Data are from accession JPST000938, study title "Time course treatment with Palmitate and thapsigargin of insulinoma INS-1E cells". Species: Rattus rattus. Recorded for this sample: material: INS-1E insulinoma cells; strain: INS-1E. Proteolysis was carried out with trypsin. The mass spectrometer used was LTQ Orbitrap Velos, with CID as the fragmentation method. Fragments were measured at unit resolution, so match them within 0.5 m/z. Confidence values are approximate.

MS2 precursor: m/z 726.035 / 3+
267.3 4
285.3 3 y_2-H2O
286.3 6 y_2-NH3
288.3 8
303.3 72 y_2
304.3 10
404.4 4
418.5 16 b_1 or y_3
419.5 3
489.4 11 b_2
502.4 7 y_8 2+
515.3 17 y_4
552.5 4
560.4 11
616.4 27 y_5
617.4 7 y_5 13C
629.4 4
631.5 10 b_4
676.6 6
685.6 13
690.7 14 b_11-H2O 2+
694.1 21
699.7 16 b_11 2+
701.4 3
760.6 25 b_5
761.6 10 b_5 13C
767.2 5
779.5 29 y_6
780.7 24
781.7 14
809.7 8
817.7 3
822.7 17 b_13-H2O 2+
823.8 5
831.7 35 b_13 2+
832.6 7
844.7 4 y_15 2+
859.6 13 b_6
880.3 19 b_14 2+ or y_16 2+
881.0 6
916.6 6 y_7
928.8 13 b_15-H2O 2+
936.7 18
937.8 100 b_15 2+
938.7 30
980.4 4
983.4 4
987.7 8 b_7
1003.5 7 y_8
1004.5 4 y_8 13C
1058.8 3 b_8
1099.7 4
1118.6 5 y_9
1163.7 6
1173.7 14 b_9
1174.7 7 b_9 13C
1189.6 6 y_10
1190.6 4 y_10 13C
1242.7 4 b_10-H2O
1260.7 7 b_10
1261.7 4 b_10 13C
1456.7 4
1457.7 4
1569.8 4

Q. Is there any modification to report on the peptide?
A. Yes. Modification(s): an iTRAQ 8-plex tag on the N-terminus.

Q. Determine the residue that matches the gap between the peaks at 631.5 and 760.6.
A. The observed gap, 129.1, agrees with the residue mass of glutamate (E), 129.0.

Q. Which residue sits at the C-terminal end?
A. R, arginine.

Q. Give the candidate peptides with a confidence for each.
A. [iTRAQ8plex]-IAAAEVQADSHYTPDQR, probability 99%

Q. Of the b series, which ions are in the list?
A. b2, b4, b5, b6, b7, b8, b9, b10, b11, b13 and b15.

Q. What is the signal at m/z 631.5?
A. Identity of m/z 631.5: b_4 - the first 4 residues (IAAA), charge 1+.

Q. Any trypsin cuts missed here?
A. None present.

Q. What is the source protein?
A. Tight junction protein 3 (Tjp3, D3Z8G7, Rattus norvegicus), residues 856 to 872.